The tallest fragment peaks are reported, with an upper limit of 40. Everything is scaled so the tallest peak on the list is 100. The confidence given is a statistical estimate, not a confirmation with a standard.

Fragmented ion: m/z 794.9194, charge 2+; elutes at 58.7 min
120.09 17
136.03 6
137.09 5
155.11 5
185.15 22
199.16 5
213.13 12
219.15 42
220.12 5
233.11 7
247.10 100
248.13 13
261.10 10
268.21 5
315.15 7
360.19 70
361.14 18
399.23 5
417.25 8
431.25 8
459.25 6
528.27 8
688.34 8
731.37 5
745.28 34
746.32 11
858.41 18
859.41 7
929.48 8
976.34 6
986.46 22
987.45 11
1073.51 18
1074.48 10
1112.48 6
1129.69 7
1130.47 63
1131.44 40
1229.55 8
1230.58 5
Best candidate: VFLVGSGAIGC[Carbamidomethyl]EMLK[Label:13C(6)15N(2)]
Certainty: secure
Error: -0.1 ppm
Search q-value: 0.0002
From protein: Ubiquitin-activating enzyme E1 1 (UBA1, P22515)
Protein's organism: Saccharomyces cerevisiae
Observed mass: 1587.824 Da
Residues the ladder does not order: V1-F2
Ions assigned: 120.09 -> Imm-F, 155.11 -> y1+, 219.15 -> a2+, 247.10 -> b2+, 268.21 -> y2+, 360.19 -> b3+, 361.14 -> b3+ isotope, 399.23 -> y3+, 431.25 -> a4+, 459.25 -> b4+, 528.27 -> y4+, 688.34 -> y5+, 731.37 -> b8+, 745.28 -> y6+, 746.32 -> y6+ isotope, 858.41 -> y7+, 859.41 -> y7+ isotope, 929.48 -> y8+, 986.46 -> y9+, 987.45 -> y9+ isotope, 1073.51 -> y10+, 1074.48 -> y10+ isotope, 1112.48 -> y11-H2O+, 1130.47 -> y11+, 1131.44 -> y11+ isotope, 1229.55 -> y12+, 1230.58 -> y12+ isotope

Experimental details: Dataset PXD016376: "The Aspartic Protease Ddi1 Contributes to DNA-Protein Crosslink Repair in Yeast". In terms of species, the sample is from Saccharomyces cerevisiae. Conditions of this sample: material: chromatin fraction. Digestion was done with trypsin. Run on Orbitrap Fusion, fragmented with HCD. Fragments were measured at unit resolution, so match them within 0.5 m/z.